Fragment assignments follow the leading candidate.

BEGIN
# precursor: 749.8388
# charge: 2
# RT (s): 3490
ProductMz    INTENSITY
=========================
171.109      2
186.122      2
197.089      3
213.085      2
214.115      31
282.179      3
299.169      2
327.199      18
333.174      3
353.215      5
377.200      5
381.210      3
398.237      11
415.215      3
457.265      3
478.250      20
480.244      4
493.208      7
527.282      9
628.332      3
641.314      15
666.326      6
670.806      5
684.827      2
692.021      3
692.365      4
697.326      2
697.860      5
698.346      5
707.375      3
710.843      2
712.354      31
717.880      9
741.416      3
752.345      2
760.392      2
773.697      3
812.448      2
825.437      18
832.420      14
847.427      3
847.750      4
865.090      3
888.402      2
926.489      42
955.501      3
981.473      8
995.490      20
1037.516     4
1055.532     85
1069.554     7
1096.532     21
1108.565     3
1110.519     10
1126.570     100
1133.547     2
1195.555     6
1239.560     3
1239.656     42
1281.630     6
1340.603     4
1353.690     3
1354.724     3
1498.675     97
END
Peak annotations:
333.174 → y3 +ADK
480.244 → y4 +F
666.326 → y5 +W
981.473 → y8 +DSL
1110.519 → y9 +E
1239.560 → y10 +E
1340.603 → y11 +T
670.806 → y11++
381.210 → y6-H2O++
697.326 → y12-H2O++
1498.675 → precursor
Putative peptide: SATEEDSLWFADK - 75%
Precursor neutral mass: 1497.663 Da

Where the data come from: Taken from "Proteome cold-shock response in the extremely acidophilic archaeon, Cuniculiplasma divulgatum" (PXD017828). Sampled organism(s): Cuniculiplasma divulgatum. The study asks how the acidophilic archaeon Cuniculiplasma divulgatum responds to a short cold shock. Triplicate exponential cultures grown at 37 °C were split; one half was placed at 0 °C for 3 h while the other half stayed at 37 °C, and intracellular proteomes were compared by label-free quantification. Cells bead-beaten in ammonium bicarbonate with protease inhibitors; RapiGest denaturation, DTT/iodoacetamide, overnight trypsin digestion; glycophosphorylase B standard spiked; nanoACQUITY UPLC with SYNAPT G2-Si label-free quantification. Sample conditions: strain: S5 (JCM 30642T); material: cells; medium: modified DSMZ medium 88. Proteolysis: trypsin.